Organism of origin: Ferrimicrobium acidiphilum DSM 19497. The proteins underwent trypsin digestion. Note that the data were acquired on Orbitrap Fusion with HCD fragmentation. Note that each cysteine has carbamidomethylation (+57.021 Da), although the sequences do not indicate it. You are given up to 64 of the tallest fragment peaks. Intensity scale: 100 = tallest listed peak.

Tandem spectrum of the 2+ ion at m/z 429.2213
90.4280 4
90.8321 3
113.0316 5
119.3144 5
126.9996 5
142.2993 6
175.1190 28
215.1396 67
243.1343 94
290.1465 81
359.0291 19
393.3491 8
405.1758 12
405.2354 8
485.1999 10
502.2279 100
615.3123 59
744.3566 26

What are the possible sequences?
LEIPDDR, probability 0.99

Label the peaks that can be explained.
175.1190 = y1 | 290.1465 = y2 | 405.1758 = y3 | 502.2279 = y4 | 615.3123 = y5 | 744.3566 = y6 | 243.1343 = b2 | 485.1999 = y4-17 | 215.1396 = a2

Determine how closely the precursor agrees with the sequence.
By calculation the m/z is 429.2218, which means an error of -1.2 ppm.

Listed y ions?
y1, y2, y3, y4, y5 and y6.

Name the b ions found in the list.
b2.

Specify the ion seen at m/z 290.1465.
The signal at m/z 290.1465 is annotated y2: the last 2 residues (DR), charge 1+.